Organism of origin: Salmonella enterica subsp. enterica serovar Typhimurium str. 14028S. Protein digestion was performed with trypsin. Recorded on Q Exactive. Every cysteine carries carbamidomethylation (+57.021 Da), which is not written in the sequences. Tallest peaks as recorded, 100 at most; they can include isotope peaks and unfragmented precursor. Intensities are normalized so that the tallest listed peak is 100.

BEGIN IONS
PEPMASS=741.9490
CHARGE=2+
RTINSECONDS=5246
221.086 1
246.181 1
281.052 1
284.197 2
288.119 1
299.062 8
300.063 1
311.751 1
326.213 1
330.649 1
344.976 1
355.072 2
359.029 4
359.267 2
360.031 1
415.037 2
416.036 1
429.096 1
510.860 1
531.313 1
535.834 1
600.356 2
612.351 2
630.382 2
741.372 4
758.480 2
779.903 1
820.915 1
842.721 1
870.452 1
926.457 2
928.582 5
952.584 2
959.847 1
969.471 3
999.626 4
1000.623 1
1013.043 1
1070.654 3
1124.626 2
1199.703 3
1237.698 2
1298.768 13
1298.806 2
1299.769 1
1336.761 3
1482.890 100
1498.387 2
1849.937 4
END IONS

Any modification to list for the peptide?
No reportable modification.

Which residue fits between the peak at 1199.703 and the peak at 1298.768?
Taking the difference yields 99.065, in agreement with valine (V), residue mass 99.068.

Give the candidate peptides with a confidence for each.
AIVEAAGLKVGDIVK (0.99)

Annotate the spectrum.
1482.890 (parent), 1298.768 (y13), 928.582 (y9), 999.626 (y10), 1199.703 (y12), 1070.654 (y11), 1336.761 (b14), 1124.626 (b12), 600.356 (y12^2+), 630.382 (y6), 1237.698 (b13), 758.480 (y7), 284.197 (b3), 359.267 (y3), 952.584 (b10), 1299.769 (y13 iso1), 246.181 (y2), 531.313 (y5), 535.834 (y11^2+), 1000.623 (y10 iso1)